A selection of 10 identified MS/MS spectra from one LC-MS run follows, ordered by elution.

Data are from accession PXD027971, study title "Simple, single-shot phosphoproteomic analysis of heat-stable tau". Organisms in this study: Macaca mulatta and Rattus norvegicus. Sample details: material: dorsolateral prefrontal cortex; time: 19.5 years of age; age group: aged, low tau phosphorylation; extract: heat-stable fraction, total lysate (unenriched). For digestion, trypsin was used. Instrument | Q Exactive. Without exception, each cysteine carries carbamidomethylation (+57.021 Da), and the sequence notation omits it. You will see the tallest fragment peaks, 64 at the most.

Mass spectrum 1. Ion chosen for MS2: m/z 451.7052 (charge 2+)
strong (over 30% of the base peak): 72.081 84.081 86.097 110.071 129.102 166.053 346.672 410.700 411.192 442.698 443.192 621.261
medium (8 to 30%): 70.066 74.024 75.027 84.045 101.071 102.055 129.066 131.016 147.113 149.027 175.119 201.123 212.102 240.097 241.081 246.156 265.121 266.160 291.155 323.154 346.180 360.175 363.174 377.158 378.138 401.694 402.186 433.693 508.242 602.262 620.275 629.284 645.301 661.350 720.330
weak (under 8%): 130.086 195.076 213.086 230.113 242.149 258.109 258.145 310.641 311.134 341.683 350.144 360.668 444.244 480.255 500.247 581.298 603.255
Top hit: QEHKDVM[Oxidation] (fairly confident)
Peaks accounted for: y1 (166.05) | y2 (265.12) | y4 (508.24) | y5 (645.30) | y5^2 (323.15) | b2 (258.11) | y2-64 (201.12) | y4-64 (444.24) | y5-64^2 (291.16) | b2-18 (240.10) | b2-17 (241.08) | b3-18 (377.16) | b3-17 (378.14) | b5-18 (620.28) | b5-17 (621.26) | b5-18^2 (310.64) | b5-17^2 (311.13) | b6-17 (720.33) | b6-18^2 (360.18) | b6-17^2 (360.67) | a1 (101.07) | a2 (230.11) | precursor-18^2 (442.70) | precursor-17^2 (443.19) | internal HK (266.16) | internal HKDV (480.26) | immonium V (72.08) | immonium E-18 (84.05) | immonium K-17 (84.08) | immonium E (102.06) | immonium H (110.07)

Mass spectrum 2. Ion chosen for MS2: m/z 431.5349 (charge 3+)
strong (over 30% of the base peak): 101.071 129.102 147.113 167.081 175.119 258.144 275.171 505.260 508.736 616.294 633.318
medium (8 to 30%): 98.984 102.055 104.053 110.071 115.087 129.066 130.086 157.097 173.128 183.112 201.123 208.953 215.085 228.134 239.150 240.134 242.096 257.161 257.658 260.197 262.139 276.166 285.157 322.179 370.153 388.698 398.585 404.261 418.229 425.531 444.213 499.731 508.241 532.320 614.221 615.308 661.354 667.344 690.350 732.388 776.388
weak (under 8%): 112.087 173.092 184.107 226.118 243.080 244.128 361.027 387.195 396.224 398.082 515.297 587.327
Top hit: QMQEDEQKTR (confident)
Peaks accounted for: y1 (175.12) | y2 (276.17) | y3 (404.26) | y4 (532.32) | y6 (776.39) | y6^2 (388.70) | y4-17 (515.30) | y4-18^2 (257.66) | y5-18^2 (322.18) | y7-18^2 (444.21) | y8-18^2 (508.24) | y8-17^2 (508.74) | b2-18 (242.10) | b2-17 (243.08) | b3-18 (370.15) | b5-18 (614.22) | a1 (101.07) | precursor-18^3 (425.53) | immonium E (102.06) | immonium M (104.05) | immonium R-17 (112.09)

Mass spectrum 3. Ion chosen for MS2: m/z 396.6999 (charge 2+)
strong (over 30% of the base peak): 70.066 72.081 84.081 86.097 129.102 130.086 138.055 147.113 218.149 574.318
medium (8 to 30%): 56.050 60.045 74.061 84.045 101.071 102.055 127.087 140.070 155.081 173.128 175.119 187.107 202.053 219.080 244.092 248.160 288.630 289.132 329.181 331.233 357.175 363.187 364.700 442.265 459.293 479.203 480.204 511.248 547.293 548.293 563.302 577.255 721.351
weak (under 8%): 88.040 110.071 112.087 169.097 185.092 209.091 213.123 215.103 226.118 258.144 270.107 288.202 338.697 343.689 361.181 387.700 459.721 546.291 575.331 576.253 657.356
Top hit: AM[Oxidation]DQLAK (confident)
Peaks accounted for: y1 (147.11) | y2 (218.15) | y3 (331.23) | y4 (459.29) | y5 (574.32) | y6 (721.35) | y6^2 (361.18) | b2 (219.08) | y1-18 (129.10) | y1-17 (130.09) | y4-17 (442.27) | y6-64 (657.36) | y6-64^2 (329.18) | b2-64 (155.08) | b3-64 (270.11) | b5-64 (511.25) | precursor-64^2 (364.70) | internal DQL (357.18) | immonium Q-17 (84.05) | immonium K-17 (84.08) | immonium L/I (86.10) | immonium D (88.04) | immonium Q (101.07)

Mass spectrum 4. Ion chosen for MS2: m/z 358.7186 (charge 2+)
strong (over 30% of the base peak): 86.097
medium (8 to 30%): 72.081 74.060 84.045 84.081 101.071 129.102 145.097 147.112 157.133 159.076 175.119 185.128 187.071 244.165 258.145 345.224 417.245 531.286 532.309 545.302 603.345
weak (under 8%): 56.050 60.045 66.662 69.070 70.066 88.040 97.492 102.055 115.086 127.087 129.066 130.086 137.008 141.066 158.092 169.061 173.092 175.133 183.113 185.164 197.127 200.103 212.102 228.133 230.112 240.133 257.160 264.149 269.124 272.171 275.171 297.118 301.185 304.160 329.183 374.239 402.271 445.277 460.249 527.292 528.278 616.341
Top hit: IASAVQK (confident)
Peaks accounted for: y1 (147.11) | y2 (275.17) | y3 (374.24) | y4 (445.28) | y5 (532.31) | y6 (603.35) | b2 (185.13) | y1-18 (129.10) | y1-17 (130.09) | y2-18 (257.16) | y2-17 (258.15) | a2 (157.13) | a3 (244.17) | internal AS-18 (141.07) | internal AS (159.08) | internal ASA-18 (212.10) | internal VQ (228.13) | internal ASA (230.11) | internal ASAV (329.18) | immonium S (60.05) | immonium V (72.08) | immonium Q-17 (84.05) | immonium K-17 (84.08) | immonium L/I (86.10) | immonium Q (101.07)

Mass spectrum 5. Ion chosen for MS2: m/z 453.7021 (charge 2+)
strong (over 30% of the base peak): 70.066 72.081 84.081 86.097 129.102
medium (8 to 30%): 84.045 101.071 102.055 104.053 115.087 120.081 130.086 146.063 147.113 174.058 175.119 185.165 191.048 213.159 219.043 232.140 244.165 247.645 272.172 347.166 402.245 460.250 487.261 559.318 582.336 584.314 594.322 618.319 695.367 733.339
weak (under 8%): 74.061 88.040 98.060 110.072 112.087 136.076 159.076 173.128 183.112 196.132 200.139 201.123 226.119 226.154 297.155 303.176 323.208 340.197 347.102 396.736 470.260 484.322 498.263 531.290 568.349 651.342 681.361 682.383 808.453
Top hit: [Acetyl]-MDSEVQR (confident)
Peaks accounted for: y1 (175.12) | y2 (303.18) | y3 (402.25) | y4 (531.29) | y5 (618.32) | y6 (733.34) | b1 (174.06) | a1 (146.06) | immonium V (72.08) | immonium E-18 (84.05) | immonium D (88.04) | immonium Q (101.07) | immonium E (102.06) | immonium M (104.05) | immonium R-17 (112.09)

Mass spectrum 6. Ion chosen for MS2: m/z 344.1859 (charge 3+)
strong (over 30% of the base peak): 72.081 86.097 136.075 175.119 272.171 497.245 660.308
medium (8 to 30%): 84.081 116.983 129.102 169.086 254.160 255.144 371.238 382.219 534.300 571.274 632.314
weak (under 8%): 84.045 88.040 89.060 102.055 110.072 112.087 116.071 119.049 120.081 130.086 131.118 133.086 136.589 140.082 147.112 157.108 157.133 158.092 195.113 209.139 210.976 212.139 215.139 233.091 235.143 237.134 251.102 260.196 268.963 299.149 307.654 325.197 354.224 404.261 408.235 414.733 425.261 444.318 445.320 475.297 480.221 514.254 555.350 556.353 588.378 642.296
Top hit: RPAGDYVPR (confident)
Peaks accounted for: y1 (175.12) | y2 (272.17) | y2^2 (136.59) | y3 (371.24) | y4 (534.30) | b2 (254.16) | b3 (325.20) | b4 (382.22) | b5 (497.25) | b6 (660.31) | y1-18 (157.11) | y1-17 (158.09) | y2-17 (255.14) | b2-17 (237.13) | b5-17 (480.22) | b6-18 (642.30) | a4 (354.22) | a6 (632.31) | immonium V (72.08) | immonium D (88.04) | immonium R-17 (112.09) | immonium Y (136.08)

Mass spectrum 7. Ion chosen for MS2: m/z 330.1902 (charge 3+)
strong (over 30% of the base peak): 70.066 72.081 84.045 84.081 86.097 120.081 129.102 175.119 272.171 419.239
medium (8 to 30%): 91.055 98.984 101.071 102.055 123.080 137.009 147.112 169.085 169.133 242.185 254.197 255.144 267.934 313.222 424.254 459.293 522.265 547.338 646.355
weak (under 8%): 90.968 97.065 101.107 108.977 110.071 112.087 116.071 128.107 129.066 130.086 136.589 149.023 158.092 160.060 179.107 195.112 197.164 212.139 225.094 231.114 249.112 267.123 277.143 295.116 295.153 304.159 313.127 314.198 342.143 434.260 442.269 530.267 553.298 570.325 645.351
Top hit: KLAEQFPR (confident)
Peaks accounted for: y1 (175.12) | y2 (272.17) | y2^2 (136.59) | y3 (419.24) | b2 (242.19) | b3 (313.22) | b4 (442.27) | b5 (570.33) | y1-17 (158.09) | y2-17 (255.14) | y4-17 (530.27) | b4-18 (424.25) | b5-17 (553.30) | a1 (101.11) | immonium P (70.07) | immonium E-18 (84.05) | immonium K-17 (84.08) | immonium L/I (86.10) | immonium Q (101.07) | immonium E (102.06) | immonium R-17 (112.09) | immonium F (120.08)

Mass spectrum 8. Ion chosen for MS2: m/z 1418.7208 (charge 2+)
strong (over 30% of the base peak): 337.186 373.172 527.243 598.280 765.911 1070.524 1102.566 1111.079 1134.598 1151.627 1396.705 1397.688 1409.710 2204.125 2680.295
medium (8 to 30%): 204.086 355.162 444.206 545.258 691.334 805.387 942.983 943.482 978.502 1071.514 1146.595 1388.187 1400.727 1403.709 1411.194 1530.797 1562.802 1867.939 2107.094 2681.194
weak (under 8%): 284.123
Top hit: [Acetyl]-SATAATAPPAAPAGEGGPPAPPPNLTSNRR (fairly confident)
Peaks accounted for: y10 (1151.63) | y15 (1530.80) | y15^2 (765.91) | y19^2 (942.98) | y20^2 (978.50) | y23^2 (1111.08) | y24^2 (1146.60) | b4 (373.17) | b5 (444.21) | b6 (545.26) | b25 (2204.13) | y10-17 (1134.60) | y19-17 (1867.94) | y22-17 (2107.09) | b3-18 (284.12) | b4-18 (355.16) | b6-18 (527.24) | b7-18 (598.28) | b13-18 (1102.57) | precursor-18^2 (1409.71) | internal APPA (337.19) | y19^2+i (943.48)

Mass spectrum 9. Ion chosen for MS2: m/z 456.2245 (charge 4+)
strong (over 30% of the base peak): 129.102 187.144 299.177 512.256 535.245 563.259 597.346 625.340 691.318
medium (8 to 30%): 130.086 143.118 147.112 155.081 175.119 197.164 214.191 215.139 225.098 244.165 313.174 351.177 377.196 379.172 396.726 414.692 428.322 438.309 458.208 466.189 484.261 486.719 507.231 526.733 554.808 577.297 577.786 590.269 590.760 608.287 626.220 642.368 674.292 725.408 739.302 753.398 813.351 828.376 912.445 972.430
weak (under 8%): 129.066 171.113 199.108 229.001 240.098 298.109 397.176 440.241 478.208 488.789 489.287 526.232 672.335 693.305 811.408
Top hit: SRGPGGLQPGSHQGEMAR (confident)
Peaks accounted for: y1 (175.12) | y3 (377.20) | y5 (563.26) | y6 (691.32) | y7 (828.38) | y7^2 (414.69) | y8^2 (458.21) | y9 (972.43) | y9^2 (486.72) | y10^2 (535.25) | b6 (512.26) | b7 (625.34) | b7^2 (313.17) | b8 (753.40) | y6-17 (674.29) | y9-17^2 (478.21) | y10-17^2 (526.73) | y11-18^2 (590.27) | y11-17^2 (590.76) | a6 (484.26) | a7 (597.35) | a8 (725.41) | internal GL-28 (143.12) | internal GP (155.08) | internal GL (171.11) | internal SH (225.10) | internal PGSH (379.17) | internal PGSHQ (507.23)

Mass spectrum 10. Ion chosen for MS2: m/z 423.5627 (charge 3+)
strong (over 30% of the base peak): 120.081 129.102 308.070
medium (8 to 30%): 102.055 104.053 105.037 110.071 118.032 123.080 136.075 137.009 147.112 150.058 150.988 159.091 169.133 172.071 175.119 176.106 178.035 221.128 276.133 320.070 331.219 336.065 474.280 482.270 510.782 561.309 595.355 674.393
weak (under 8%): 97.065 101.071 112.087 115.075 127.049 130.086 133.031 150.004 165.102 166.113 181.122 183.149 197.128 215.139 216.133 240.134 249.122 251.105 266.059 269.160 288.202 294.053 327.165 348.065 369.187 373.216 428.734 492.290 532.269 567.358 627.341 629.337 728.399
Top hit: FTFQVVTDRR (fairly confident)
Peaks accounted for: y1 (175.12) | y2 (331.22) | y2^2 (166.11) | y6^2 (373.22) | y8^2 (510.78) | y9^2 (561.31) | b2 (249.12) | y5-17 (629.34) | y6-17 (728.40) | y7-17^2 (428.73) | a2 (221.13) | immonium Q (101.07) | immonium R-17 (112.09) | immonium F (120.08)